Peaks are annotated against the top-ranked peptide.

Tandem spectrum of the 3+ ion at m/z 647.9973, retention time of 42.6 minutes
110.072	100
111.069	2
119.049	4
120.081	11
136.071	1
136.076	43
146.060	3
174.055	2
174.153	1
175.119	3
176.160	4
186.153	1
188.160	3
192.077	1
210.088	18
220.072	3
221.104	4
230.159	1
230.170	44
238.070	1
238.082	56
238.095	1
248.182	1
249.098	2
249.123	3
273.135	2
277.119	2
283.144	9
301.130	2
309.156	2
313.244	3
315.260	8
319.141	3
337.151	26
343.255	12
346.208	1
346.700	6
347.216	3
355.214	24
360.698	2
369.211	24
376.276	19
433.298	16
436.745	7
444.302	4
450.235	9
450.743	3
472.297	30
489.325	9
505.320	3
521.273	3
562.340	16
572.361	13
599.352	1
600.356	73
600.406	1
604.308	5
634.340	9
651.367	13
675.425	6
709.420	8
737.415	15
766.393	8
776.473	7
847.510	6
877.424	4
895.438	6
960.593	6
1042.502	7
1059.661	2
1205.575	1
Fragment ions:
376.276: y1 +K[+229.1629]
433.298: y2 +G
651.367: y3 +W[+31.9898]
766.393: y4 +D
895.438: y5 +E
1042.502: y6 +F
1205.575: y7 +Y
343.255: b1 +[+229.1629]-I
472.297: b2 +E
600.356: b3 +Q
737.415: b4 +H
369.211: b4(2+)
450.743: b5(2+) +Y
634.340: y3-NH3
877.424: y5-H2O
360.698: b4-NH3(2+)
315.260: a1
444.302: a2
572.361: a3
709.420: a4
249.123: FE-CO internal
273.135: HY-CO internal
277.119: FE internal
301.130: HY internal
110.072: immonium H
120.081: immonium F
136.076: immonium Y
230.170: whole tag
Proposed sequence: [+229.1629]-IEQHYFEDW[+31.9898]GK[+229.1629] - 0.90
Mods: a TMT 6/10/11-plex tag on the N-terminus, dioxidation on W9 and a TMT 6/10/11-plex tag on K11; Molecular formula: C84[13C]8H130N18[15N]2O26; Error: +1.4 ppm; Bond coverage: 10 of 10; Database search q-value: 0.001; Source protein: Metaxin-2 (Mtx2, O88441); Location: 249-259; Organism: Mus musculus; Order not fixed by the main ion series: none

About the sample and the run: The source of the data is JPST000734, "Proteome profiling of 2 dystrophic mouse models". organism=Mus musculus. Conditions of this sample: strain: C57BL/6 background; material: tibialis anterior muscle; health: mixed: healthy and Duchenne muscular dystrophy models; time: 80 weeks of age; multiplexed genotypes: wild type, mdx, mdx52 (3 mice each); fraction: IEF fraction 53. Proteolysis was carried out with trypsin. These are HCD spectra acquired on Q Exactive.